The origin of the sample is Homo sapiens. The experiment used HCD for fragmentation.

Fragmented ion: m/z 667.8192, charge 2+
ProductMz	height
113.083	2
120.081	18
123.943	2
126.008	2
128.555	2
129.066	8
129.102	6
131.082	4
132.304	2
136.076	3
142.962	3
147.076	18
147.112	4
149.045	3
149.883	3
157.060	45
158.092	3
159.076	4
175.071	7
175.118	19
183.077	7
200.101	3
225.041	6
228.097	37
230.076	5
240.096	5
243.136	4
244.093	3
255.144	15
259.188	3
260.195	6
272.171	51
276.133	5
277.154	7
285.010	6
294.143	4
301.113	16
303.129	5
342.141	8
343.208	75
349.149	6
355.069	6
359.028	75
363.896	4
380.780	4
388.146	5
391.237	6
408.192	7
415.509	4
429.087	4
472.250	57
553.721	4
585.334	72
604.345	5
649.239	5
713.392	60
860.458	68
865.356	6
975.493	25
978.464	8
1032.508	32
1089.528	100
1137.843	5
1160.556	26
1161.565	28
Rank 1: SSAGGDFQLEAPR, confident
Error: -1.8 ppm
Explained intensity: 78%
Protein match: Zinc finger protein 169 (ZNF169, Q14929)
Measured neutral mass: 1333.624 Da
Order not shown by the fragments: none
Peak identities: {"imm. F": 120.081, "internal AG": 129.066, "internal SA-CO": 131.082, "a(2)": 147.076, "b(2)-H2O": 157.060, "y(1)-NH3": 158.092, "internal SA": 159.076, "b(2)": 175.071, "y(1)": 175.118, "b(3)-H2O": 228.097, "internal GGD": 230.076, "internal LE": 243.136, "y(2)-NH3": 255.144, "y(2)": 272.171, "internal FQ": 276.133, "internal AGGD": 301.113, "b(4)": 303.129, "b(5)-H2O": 342.141, "y(3)": 343.208, "y(4)": 472.250, "y(5)": 585.334, "y(6)": 713.392, "y(7)": 860.458, "y(8)": 975.493, "y(9)": 1032.508, "y(10)": 1089.528, "y(11)": 1160.556, "y(11) isotope": 1161.565}